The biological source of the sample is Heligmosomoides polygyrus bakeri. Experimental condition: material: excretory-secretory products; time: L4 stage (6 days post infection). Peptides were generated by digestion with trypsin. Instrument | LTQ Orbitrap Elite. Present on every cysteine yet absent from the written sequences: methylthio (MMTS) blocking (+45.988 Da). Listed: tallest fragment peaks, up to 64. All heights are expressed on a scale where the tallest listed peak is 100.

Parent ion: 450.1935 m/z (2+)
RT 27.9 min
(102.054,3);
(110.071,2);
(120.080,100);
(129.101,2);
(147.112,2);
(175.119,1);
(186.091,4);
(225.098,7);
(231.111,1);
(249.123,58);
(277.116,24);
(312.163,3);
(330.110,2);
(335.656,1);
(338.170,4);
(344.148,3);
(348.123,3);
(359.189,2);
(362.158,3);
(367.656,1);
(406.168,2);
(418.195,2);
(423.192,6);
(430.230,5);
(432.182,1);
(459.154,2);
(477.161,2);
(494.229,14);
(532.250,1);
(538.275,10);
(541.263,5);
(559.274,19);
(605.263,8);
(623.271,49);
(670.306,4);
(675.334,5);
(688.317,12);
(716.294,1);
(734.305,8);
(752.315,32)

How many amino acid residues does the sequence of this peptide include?
It contains 7 residues.

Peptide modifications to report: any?
Yes, the peptide bears oxidation on M5.

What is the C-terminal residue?
K, that is, lysine.

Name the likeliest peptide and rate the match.
  FEEAM[+15.9949]EK, probability 99%

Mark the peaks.
120.080: Imm-F | 249.123: a2 | 623.271: y5 | 752.315: y6 | 277.116: b2 | 559.274: y5-CH4SO | 494.229: y4 | 688.317: y6-CH4SO | 605.263: y5-H2O | 734.305: y6-H2O | 423.192: y3 | 430.230: y4-CH4SO | 102.054: Imm-E | 348.123: internal-EAM[+15.9949] | 330.110: internal-EAM[+15.9949]-H2O | 147.112: y1 | 418.195: precursor-CH4SO++ | 129.101: y1-H2O | 367.656: y6-H2O++

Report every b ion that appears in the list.
b2.

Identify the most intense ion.
m/z 120.080 is due to Imm-F, that is, the immonium ion of phenylalanine.